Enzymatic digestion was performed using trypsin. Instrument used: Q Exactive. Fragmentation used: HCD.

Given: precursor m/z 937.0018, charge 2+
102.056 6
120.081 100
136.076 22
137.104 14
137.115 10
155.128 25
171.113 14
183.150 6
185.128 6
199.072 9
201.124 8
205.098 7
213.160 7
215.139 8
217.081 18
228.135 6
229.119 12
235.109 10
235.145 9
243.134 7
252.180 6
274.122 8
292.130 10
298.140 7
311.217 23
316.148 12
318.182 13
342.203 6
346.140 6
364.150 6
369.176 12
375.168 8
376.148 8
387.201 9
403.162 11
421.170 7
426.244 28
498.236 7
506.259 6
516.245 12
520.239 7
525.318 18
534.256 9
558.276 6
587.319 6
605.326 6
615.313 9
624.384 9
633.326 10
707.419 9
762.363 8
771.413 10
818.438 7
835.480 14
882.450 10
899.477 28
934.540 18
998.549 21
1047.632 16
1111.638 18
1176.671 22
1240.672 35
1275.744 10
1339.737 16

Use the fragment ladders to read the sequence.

Neutral precursor mass: 1871.989 Da, from m/z 937.0018 at charge 2+.

In the y series, reading runs from the C-terminus and begins at water plus a proton (19.018):
y1 155.128: +136.110 = K(+8.01)
y 311.217: +156.089 = maybe R, or G + V; order not shown
y 426.244: +115.027 = D
y 525.318: +99.074 = V
y 624.384: +99.066 = V
y 771.413: +147.029 = M(+15.99)
y 899.477: +128.064 = Q
y 998.549: +99.072 = V
y 1111.638: +113.089 = L/I
y 1240.672: +129.034 = E
y 1339.737: +99.065 = V
Interval from the last y ion to the full peptide (MH+): 533.26 = unidentified residues

The b ladder begins at 1.007 (a proton) and is read from the N-terminus:
b2 171.113: +170.106 = maybe A + V, or G + L/I; order not shown
b3 318.182: +147.069 = F
b5 534.256: +216.074 = maybe D + T, or E + S; order not shown
b6 633.326: +99.070 = V
b7 762.363: +129.037 = E

That gives [170.106]F[216.074]VELVQM(ox)VVD[156.089]K(+8); these steps do not settle the rest. Mass does not tell L from I, so L stands for either.

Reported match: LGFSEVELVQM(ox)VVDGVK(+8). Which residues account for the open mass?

170.106: LG, 170.106 by calculation
216.074: SE, 216.075 by calculation
156.089: GV, 156.090 by calculation
Total: 1871.979 Da calculated, 1871.989 Da from the precursor.

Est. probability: 0.99
Fragment assignments: {"y1": 155.128, "y3": 311.217, "y4": 426.244, "y5": 525.318, "y6": 624.384, "y7": 771.413, "y8": 899.477, "y9": 998.549, "y10": 1111.638, "y11": 1240.672, "y12": 1339.737, "b2": 171.113, "b3": 318.182, "b5": 534.256, "b6": 633.326, "b7": 762.363, "y1-H2O": 137.115, "y7-CH4SO": 707.419, "y8-CH4SO": 835.480, "y8-NH3": 882.450, "y9-CH4SO": 934.540, "y10-CH4SO": 1047.632, "y11-CH4SO": 1176.671, "y12-CH4SO": 1275.744, "b4-H2O": 387.201, "b5-H2O": 516.245, "b6-H2O": 615.313, "a5": 506.259, "SE-H2O internal": 199.072, "EV-CO internal": 201.124, "GF internal": 205.098, "LV internal": 213.160, "EL-CO internal": 215.139, "SE internal": 217.081, "VQ internal": 228.135, "EV internal": 229.119, "FS internal": 235.109, "EL internal": 243.134, "GFS internal": 292.130, "SEV-H2O internal": 298.140, "SEV internal": 316.148, "VEL internal": 342.203, "FSE-H2O internal": 346.140, "FSE internal": 364.150, "VQM(ox) internal": 375.168, "GFSE internal": 421.170, "imm E": 102.056, "imm F": 120.081}